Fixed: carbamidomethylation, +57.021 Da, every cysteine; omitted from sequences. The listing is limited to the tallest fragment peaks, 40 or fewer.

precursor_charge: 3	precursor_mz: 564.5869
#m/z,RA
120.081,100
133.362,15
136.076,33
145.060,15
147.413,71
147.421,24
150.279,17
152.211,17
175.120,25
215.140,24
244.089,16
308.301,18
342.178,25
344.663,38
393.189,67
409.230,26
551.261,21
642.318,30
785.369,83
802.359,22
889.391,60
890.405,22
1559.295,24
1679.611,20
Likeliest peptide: NNLANEFSCYANFK
How sure: probable
Other contenders: none found
Modifications: only the fixed ones
Chemical formula: C74H106N20O24S
Precursor mass error: -1.2 ppm
Share of listed intensity explained: 32%
Cleavages seen: 3 of 13
Protein: Protein-lysine N-methyltransferase LOC113504911 (LOC113504911, A0A7E5WR27)
Taxon: Trichoplusia ni
Precursor neutral mass: 1690.739 Da
Stretches of unproven order: N1-L3, A4-F7, C9-K14
Marked peaks: imm(F) 120.081, y7+ 889.391, imm(Y) 136.076, b3+ 342.178, b8+ 890.405, y6+ 802.359

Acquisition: Organisms in this study: Spodoptera frugiperda and Trichoplusia ni. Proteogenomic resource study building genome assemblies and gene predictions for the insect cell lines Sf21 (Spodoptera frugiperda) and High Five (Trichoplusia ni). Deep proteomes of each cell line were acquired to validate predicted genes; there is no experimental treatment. Sample conditions: strain: High Five; material: cells; extract: tryptic peptides, high pH reversed-phase prefractionated; method: MaxQuant Andromeda peak list, HCD FTMS. The protease here was trypsin. Fragments with a clear isotope pattern were recalculated as singly charged ions.